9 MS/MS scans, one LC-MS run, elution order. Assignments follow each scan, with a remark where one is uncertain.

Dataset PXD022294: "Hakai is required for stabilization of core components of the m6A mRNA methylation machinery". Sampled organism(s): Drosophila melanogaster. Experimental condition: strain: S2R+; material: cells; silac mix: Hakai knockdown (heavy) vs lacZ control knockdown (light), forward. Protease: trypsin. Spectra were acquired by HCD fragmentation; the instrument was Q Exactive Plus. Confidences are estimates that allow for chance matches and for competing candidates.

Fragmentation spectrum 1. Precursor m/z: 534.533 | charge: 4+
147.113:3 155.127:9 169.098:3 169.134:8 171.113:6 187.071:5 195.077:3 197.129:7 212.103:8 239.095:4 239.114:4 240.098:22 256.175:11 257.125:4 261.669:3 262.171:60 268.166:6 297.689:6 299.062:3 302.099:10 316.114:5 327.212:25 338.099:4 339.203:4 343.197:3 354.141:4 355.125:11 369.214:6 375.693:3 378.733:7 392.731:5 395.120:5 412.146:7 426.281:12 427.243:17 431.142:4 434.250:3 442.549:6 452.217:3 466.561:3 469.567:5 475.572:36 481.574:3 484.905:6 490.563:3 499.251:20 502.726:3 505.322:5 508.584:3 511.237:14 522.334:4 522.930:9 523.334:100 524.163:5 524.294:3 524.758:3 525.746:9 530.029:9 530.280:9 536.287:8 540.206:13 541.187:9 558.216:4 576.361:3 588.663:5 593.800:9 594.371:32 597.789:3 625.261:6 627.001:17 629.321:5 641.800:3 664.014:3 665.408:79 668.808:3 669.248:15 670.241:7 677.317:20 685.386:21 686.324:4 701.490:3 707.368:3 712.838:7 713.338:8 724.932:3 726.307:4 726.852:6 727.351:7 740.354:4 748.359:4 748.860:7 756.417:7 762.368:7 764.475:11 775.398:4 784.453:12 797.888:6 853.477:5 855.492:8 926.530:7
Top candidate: QQDGEEPK(+8.01)K(+8.01)DEAVAAPVATK(+8.01) - high
Intensity explained: 65%
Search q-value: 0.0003
Source protein: Failed axon connections (fax, Q95RI5)
Organism: Drosophila melanogaster
Precursor neutral mass: 2134.103 Da
Interpreted peaks:
y1	155.127
y2	256.175
y3	327.212
y4	426.281
y5	523.334
y5++	262.171
y6	594.371
y6++	297.689
y7	665.408
y8	764.475
y14++	724.932
y17+++	588.663
y18+++	627.001
b2	257.125
b5	558.216
b12++	686.324
y5-H2O	505.322
y6-H2O	576.361
b2-H2O	239.114
b2-NH3	240.098
b3-H2O	354.141
b3-NH3	355.125
b4-NH3	412.146
b5-H2O	540.206
b5-NH3	541.187
b6-H2O	669.248
b11-H2O++	641.800
b12-H2O++	677.317
b13-H2O++	726.852
b13-NH3++	727.351
b14-H2O++	762.368
b15-H2O++	797.888
parent-H2O++++	530.029
parent-NH3++++	530.280
internal AP	169.098
internal PV-CO	169.134
internal AV	171.113
internal GE	187.071
internal PV	197.129
internal APV	268.166
internal DGE	302.099
internal GEE	316.114
internal VAAP	339.203
internal PVAT	369.214
internal DGEE	431.142
internal PK(+8.01)K(+8.01)DEA	685.386

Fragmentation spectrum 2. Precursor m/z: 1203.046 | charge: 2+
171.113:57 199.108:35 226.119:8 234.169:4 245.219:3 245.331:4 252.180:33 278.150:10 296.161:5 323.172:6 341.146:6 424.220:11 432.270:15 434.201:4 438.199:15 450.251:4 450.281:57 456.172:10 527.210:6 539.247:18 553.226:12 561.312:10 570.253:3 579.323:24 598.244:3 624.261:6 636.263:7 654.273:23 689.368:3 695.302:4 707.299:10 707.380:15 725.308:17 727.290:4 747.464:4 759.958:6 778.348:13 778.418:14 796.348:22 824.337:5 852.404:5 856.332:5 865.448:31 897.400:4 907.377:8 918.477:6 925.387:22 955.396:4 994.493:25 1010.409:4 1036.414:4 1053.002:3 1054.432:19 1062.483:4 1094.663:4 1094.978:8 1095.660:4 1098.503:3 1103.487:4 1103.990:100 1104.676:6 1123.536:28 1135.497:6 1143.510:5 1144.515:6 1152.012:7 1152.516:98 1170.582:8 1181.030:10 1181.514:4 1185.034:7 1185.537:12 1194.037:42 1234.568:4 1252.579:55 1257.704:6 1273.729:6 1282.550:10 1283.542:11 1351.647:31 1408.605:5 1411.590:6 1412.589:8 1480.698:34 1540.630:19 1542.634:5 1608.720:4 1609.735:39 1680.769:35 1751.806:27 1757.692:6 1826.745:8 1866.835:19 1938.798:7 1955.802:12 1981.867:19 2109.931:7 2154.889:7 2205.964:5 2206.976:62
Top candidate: TPPQDDAAEEVEEESAQEPTPK(+8.01) - high
Intensity explained: 85%
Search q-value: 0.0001
Source protein: Regulator of chromosome condensation (Rcc1, P25171)
Organism: Drosophila melanogaster
Precursor neutral mass: 2404.077 Da
Interpreted peaks:
y2	252.180
y4	450.281
y5	579.323
y6	707.380
y7	778.418
y8	865.448
y9	994.493
y10	1123.536
y11	1252.579
y12	1351.647
y13	1480.698
y14	1609.735
y15	1680.769
y16	1751.806
y17	1866.835
y18	1981.867
y19	2109.931
y20	2206.976
y20++	1103.990
y21++	1152.516
b2	199.108
b3	296.161
b4	424.220
b5	539.247
b6	654.273
b7	725.308
b8	796.348
b9	925.387
b10	1054.432
b12	1282.550
b13	1411.590
b14	1540.630
b17	1826.745
b18	1955.802
y2-H2O	234.169
y4-H2O	432.270
y5-H2O	561.312
y6-H2O	689.368
y11-H2O	1234.568
y20-H2O++	1094.978
y21-H2O++	1143.510
b3-H2O	278.150
b6-H2O	636.263
b7-H2O	707.299
b9-H2O	907.377
b10-H2O	1036.414
b11-H2O	1135.497
a2	171.113
a9	897.400
parent-H2O++	1194.037
internal PQ	226.119
internal PPQ	323.172
internal PQD	341.146
internal PPQD	438.199
internal PQDD	456.172
internal PQDDA	527.210
internal PPQDD	553.226
internal PQDDAA	598.244
internal PPQDDA	624.261
b13 isotope	1412.589

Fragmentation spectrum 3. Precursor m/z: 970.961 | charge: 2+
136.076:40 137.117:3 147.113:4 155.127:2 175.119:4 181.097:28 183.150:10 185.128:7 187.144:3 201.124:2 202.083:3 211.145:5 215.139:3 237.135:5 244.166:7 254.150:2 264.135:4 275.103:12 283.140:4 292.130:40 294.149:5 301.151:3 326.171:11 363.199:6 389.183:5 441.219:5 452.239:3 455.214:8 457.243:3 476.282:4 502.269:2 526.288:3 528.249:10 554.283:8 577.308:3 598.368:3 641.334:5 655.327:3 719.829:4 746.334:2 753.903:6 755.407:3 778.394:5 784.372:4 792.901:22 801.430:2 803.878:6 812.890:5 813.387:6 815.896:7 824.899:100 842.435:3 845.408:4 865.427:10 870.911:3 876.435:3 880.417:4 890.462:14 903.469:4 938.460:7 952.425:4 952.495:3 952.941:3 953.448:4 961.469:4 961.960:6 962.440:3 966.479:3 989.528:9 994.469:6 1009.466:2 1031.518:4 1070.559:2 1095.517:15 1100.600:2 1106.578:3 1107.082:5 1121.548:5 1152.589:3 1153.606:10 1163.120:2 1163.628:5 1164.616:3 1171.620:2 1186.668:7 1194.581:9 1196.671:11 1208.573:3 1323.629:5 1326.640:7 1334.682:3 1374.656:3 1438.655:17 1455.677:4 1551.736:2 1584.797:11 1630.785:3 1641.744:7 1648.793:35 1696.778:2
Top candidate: YQPIDEVTESHLSFM(+15.99)K picked at isotope +1 - high
Intensity explained: 62%
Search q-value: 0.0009
Precursor neutral mass: 1939.907 Da (M+1 peak)
Interpreted peaks:
y1	147.113
y2	294.149
y3	441.219
y4	528.249
y5	641.334
y6	778.394
y7	865.427
y8	994.469
y9	1095.517
y10	1194.581
y11	1323.629
y12	1438.655
y12++	719.829
y13	1551.736
y14	1648.793
y14++	824.899
b2	292.130
b3	389.183
b4	502.269
b6	746.334
b7	845.408
y7-CH4SO	801.430
y9-CH4SO	1031.518
y12-CH4SO	1374.656
y14-CH4SO	1584.797
y14-H2O	1630.785
y14-CH4SO++	792.901
y14-H2O++	815.896
y15-NH3++	880.417
b2-NH3	275.103
a2	264.135
parent-CH4SO++	938.460
internal PI-CO	183.150
internal VT	201.124
internal PI	211.145
internal PID	326.171
internal PIDE	455.214
internal PIDEV	554.283
internal PIDEVT	655.327
imm(Y)	136.076

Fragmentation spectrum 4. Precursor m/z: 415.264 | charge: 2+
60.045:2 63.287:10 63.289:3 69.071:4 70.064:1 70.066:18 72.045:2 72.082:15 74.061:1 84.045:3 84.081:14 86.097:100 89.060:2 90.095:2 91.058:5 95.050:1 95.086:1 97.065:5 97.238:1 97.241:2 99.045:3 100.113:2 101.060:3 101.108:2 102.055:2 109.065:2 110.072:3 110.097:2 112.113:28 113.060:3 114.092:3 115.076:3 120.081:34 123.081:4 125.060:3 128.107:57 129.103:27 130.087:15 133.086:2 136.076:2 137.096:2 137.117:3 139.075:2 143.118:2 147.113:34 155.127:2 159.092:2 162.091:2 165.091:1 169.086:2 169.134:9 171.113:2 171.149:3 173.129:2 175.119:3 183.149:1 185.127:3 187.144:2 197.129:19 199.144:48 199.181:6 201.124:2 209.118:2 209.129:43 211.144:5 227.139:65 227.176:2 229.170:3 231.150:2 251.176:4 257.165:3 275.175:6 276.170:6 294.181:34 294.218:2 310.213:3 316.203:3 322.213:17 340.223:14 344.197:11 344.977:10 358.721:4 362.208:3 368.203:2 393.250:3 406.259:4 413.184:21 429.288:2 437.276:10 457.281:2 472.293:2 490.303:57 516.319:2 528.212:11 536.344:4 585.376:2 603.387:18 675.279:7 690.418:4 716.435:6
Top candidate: (+26.02)-ISIPVFK - medium
Precursor neutral mass: 828.513 Da
Interpreted peaks:
y1	147.113
y2	294.181
y3	393.250
y4	490.303
y5	603.387
y6	690.418
b2	227.139
b3	340.223
b4	437.276
b5	536.344
y1-H2O	129.103
y1-NH3	130.087
y2-H2O	276.170
y4-H2O	472.293
b2-H2O	209.129
b3-H2O	322.213
a1	112.113
a2	199.144
parent-H2O++	406.259
internal PV-CO	169.134
internal SI-CO	173.129
internal IP-CO	183.149
internal PV	197.129
internal SI	201.124
internal IP	211.144
internal IPV	310.213
internal PVF	344.197
internal IPVF	457.281
imm(S)	60.045
imm(P)	70.066
imm(V)	72.082
imm(K-NH3)	84.081
imm(L/I)	86.097
imm(K)	101.108
imm(F)	120.081

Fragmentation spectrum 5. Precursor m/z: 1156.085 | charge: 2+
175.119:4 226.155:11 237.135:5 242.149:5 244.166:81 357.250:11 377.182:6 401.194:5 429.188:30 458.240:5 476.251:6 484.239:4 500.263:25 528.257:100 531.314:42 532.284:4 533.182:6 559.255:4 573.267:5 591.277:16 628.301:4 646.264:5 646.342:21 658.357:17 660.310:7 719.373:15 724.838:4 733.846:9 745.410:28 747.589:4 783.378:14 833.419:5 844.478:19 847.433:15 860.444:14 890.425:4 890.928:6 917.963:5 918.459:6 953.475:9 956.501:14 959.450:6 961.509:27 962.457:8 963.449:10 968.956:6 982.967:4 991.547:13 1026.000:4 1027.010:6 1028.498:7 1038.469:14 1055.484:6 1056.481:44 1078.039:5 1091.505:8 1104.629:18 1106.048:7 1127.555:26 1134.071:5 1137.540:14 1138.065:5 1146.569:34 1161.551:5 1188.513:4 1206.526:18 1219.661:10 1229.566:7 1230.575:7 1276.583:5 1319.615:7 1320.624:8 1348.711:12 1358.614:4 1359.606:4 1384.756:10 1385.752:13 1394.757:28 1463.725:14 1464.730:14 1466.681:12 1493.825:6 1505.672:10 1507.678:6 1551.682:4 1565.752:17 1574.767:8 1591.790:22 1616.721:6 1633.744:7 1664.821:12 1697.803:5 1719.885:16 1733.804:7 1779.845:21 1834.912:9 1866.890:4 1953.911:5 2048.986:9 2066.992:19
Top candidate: VGTFADKQDEDLFVVDSSLPK picked at isotope +1 - high
Intensity explained: 56%
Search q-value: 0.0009
Source protein: Ribosome biogenesis protein NOP53 (CG1785, Q9W3C2)
Organism: Drosophila melanogaster
Precursor neutral mass: 2310.155 Da (M+1 peak)
Interpreted peaks:
y2	244.166
y3	357.250
y5	531.314
y6	646.342
y7	745.410
y8	844.478
y9	991.547
y10	1104.629
y11	1219.661
y12	1348.711
y13	1463.725
y14	1591.790
y15	1719.885
y15++	860.444
y16	1834.912
y16++	917.963
y17++	953.475
y18++	1027.010
y20++	1106.048
b5	476.251
b6	591.277
b7	719.373
b8	847.433
b9	962.457
b10	1091.505
b11	1206.526
b12	1319.615
b12++	660.310
b13	1466.681
b13++	733.846
b14	1565.752
b14++	783.378
b15	1664.821
b16	1779.845
b16++	890.425
b17	1866.890
b18	1953.911
b19	2066.992
y2-H2O	226.155
y14-NH3	1574.767
b5-H2O	458.240
b6-H2O	573.267
b11-H2O	1188.513
b13-H2O++	724.838
b19-H2O	2048.986
parent-H2O++	1146.569
internal GTFA	377.182
b16++ isotope	890.928
y16++ isotope	918.459
b12 isotope	1320.624
y13 isotope	1464.730

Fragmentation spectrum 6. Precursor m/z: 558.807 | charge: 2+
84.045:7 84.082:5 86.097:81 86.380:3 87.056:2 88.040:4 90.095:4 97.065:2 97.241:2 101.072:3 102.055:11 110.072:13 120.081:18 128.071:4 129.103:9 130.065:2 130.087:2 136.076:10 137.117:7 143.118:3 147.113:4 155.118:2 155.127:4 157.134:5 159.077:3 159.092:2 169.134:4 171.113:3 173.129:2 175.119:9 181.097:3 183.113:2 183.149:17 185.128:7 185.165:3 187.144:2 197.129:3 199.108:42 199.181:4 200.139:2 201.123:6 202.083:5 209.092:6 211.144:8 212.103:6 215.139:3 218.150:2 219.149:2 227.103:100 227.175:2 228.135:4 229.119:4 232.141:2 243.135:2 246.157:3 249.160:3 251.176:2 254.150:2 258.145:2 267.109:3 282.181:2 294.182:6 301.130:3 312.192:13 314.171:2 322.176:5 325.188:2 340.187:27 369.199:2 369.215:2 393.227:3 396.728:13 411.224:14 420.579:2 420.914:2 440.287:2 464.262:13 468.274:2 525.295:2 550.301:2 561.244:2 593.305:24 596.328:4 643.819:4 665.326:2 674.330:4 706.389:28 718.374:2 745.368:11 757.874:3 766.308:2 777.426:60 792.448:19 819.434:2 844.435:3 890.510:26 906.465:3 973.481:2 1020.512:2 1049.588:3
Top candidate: (+26.02)-EAIAIEAFAR - fairly high
Intensity explained: 64%
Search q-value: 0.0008
Source protein: T-complex protein 1 subunit beta (CCT2, Q9W392)
Organism: Drosophila melanogaster
Precursor neutral mass: 1115.599 Da
Interpreted peaks:
y1	175.119
y2	246.157
y3	393.227
y4	464.262
y5	593.305
y6	706.389
y7	777.426
y8	890.510
b2	227.103
b3	340.187
b4	411.224
b2-H2O	209.092
b3-H2O	322.176
a1	128.071
a2	199.108
a3	312.192
internal AI-CO	157.134
internal AI	185.128
internal IE-CO	215.139
internal IE	243.135
internal AIE	314.171
imm(E-H2O)	84.045
imm(L/I)	86.097
imm(E)	102.055
imm(F)	120.081

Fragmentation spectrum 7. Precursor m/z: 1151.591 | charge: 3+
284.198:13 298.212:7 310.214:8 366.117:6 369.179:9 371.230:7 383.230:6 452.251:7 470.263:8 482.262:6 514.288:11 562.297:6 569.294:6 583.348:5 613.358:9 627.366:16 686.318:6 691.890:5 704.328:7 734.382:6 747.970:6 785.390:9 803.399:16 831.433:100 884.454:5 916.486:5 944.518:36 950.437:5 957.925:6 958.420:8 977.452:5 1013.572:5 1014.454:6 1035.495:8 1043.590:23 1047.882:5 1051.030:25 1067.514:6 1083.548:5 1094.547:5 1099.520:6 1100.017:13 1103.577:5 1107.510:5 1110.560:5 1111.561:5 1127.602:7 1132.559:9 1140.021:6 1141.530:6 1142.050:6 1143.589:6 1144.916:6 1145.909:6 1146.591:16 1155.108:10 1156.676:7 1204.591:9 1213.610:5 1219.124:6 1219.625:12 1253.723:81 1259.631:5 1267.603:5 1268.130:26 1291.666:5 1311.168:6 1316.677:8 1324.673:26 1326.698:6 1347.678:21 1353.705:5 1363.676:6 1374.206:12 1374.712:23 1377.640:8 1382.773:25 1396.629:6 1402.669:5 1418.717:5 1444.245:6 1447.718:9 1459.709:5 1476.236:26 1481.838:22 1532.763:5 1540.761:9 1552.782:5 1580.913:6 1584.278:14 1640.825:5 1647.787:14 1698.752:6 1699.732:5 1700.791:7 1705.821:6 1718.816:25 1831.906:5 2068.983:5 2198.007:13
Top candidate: GILSEGM(+15.99)VLC(+125.05)TSNADHTVVEPIVLPATATAGSR picked at isotope +2 - fairly high
Intensity explained: 59%
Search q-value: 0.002
Source protein: Tyrosine--tRNA ligase (TyrRS, Q9VV60)
Organism: Drosophila melanogaster
Precursor neutral mass: 3451.751 Da (M+2 peak)
Interpreted peaks:
y6	562.297
y8	734.382
y9	831.433
y10	944.518
y11	1043.590
y12	1156.676
y13	1253.723
y13++	627.366
y14	1382.773
y14++	691.890
y15	1481.838
y16	1580.913
y22++	1103.577
y24++	1268.130
y25++	1324.673
y26++	1374.206
y27++	1447.718
y28++	1476.236
y29++	1540.761
y30++	1584.278
y31++	1640.825
b3	284.198
b4	371.230
b7	704.328
b8	803.399
b9	916.486
b19	2068.983
b20	2198.007
b20++	1099.520
b22++	1204.591
y24-NH3++	1259.631
y28-CH4SO++	1444.245
b5-H2O	482.262
b7-H2O	686.318
b8-H2O	785.390
parent-H2O+++	1144.916
internal PIV	310.214
internal LPAT	383.230
b20++ isotope	1100.017
y26++ isotope	1374.712

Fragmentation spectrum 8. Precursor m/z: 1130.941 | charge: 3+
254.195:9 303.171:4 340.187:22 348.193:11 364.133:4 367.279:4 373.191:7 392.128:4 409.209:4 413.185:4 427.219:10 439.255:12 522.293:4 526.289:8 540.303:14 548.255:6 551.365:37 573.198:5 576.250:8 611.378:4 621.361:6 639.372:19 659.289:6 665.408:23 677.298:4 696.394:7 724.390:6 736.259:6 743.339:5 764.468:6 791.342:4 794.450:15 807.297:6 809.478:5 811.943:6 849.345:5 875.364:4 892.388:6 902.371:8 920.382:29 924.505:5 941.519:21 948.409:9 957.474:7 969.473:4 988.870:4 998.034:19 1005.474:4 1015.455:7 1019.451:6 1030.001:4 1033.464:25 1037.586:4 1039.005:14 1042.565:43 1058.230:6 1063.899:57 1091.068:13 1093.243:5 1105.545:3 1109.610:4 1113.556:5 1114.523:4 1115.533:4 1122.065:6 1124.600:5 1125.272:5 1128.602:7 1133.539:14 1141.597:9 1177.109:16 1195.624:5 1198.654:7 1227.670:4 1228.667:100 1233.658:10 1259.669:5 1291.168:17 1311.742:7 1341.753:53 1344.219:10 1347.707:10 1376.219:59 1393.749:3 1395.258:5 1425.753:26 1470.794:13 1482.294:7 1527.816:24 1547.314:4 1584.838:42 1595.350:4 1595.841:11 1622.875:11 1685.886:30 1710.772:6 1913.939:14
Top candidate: LSPELVGLDLATGEPM(+15.99)KPVDLGVYDNYIVKK picked at isotope +1 - high
Intensity explained: 41%
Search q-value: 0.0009
Source protein: Chaperonin containing TCP1 subunit 6 (CCT6, Q9VXQ5)
Organism: Drosophila melanogaster
Precursor neutral mass: 3389.801 Da (M+1 peak)
Interpreted peaks:
y6	764.468
y8	1042.565
y10	1198.654
y11	1311.742
y14	1622.875
y14++	811.943
y17++	998.034
y19++	1091.068
y20++	1141.597
y21++	1177.109
y22++	1233.658
y23++	1291.168
y24++	1347.707
y25++	1376.219
y26++	1425.753
y27++	1482.294
y29++	1595.350
y29+++	1063.899
b4	427.219
b5	540.303
b6	639.372
b7	696.394
b8	809.478
b9	924.505
b10	1037.586
y25-CH4SO++	1344.219
y26-CH4SO++	1393.749
b4-H2O	409.209
b5-H2O	522.293
b6-H2O	621.361
a6	611.378
parent-H2O+++	1124.600
internal PEL	340.187
internal PM(+15.99)K	373.191
internal PELV	439.255
y29++ isotope	1595.841

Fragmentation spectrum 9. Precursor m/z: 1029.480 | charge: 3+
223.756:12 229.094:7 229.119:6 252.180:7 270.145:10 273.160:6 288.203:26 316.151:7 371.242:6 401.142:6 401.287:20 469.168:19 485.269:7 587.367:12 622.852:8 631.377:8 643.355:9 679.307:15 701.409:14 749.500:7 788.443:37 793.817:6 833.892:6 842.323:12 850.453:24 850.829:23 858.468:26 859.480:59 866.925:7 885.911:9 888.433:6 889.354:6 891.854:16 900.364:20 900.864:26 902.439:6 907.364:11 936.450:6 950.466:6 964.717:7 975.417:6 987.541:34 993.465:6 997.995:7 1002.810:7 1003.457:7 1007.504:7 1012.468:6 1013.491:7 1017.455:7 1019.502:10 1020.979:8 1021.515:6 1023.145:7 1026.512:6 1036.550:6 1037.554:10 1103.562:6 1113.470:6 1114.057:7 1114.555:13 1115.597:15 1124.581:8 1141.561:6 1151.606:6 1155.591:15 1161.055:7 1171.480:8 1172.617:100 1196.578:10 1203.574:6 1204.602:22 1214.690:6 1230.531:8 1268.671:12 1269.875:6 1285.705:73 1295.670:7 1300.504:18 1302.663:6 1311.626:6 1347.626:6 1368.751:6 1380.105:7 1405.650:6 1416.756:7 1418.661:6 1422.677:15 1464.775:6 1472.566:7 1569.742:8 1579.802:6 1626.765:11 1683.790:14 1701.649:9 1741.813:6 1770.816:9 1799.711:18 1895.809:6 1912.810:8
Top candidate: TDHDPLC(+125.05)TYEGDNNVLGQQASNWLLR picked at isotope +2 - high
Intensity explained: 53%
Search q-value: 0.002
Precursor neutral mass: 3085.418 Da (M+2 peak)
Interpreted peaks:
y2	288.203
y3	401.287
y4	587.367
y5	701.409
y6	788.443
y7	859.480
y8	987.541
y9	1115.597
y10	1172.617
y11	1285.705
y11++	643.355
b4	469.168
b6	679.307
b7	907.364
b9	1171.480
b12	1472.566
b14++	850.829
b15	1799.711
b15++	900.364
b16	1912.810
b19++	1113.470
y8-H2O++	485.269
y10-NH3	1155.591
y11-NH3	1268.671
b7-H2O	889.354
b14-NH3++	842.323
b15-NH3++	891.854
internal NN	229.094
internal GDNN	401.142
b15++ isotope	900.864